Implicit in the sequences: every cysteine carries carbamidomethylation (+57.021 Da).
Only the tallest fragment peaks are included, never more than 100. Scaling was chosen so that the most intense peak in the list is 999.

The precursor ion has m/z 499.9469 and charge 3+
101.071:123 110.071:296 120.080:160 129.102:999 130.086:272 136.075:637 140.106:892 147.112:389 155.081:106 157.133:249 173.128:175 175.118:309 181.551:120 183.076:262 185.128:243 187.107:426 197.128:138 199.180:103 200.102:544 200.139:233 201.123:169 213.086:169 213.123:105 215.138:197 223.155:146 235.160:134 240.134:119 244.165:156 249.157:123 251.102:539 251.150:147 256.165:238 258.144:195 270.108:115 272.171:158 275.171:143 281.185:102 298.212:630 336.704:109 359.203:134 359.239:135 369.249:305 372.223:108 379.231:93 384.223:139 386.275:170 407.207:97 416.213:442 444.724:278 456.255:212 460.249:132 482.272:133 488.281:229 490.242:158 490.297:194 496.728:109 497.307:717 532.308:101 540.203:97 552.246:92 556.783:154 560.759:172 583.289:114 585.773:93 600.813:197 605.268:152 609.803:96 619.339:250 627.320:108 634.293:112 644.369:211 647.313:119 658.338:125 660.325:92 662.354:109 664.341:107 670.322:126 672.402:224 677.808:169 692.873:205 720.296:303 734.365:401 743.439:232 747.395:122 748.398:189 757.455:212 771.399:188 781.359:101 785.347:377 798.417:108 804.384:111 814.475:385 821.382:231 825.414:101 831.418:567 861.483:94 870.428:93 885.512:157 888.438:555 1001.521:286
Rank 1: QAALLEEAALLAER
Certainty: fairly high
Close rivals: AQALLEEAALLAER, very low
Chemical formula: C65H112N18O22
Monoisotopic mass: 1496.8199 Da
Intensity explained: 15%
Bond coverage: 7 of 13
Protein: Spectrin beta chain, non-erythrocytic 4 (SPTBN4, Q9H254)
Protein positions: 1038-1051
Organism: Homo sapiens
Ion assignments (top candidate): 101.071 a1; 175.118 y1; 183.076 b2-NH3; 200.102 b2; 336.704 y6(2+); 372.223 y7(2+); 384.223 b4; 488.281 y4; 497.307 b5; 672.402 y6; 743.439 y7; 1001.521 y9

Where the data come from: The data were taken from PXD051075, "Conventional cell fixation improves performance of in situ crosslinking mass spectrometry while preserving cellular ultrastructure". Organisms in this study: Escherichia coli and Homo sapiens. Conditions of this sample: strain: A549; material: cells; treatment: no fixation; dose: 1 mM labeling reagent; time: 30 min labeling; medium: Ham's F-12K with 10% FBS. Enzyme used for proteolysis: trypsin. The fragmentation method was HCD, and the measurements were made on Orbitrap Eclipse.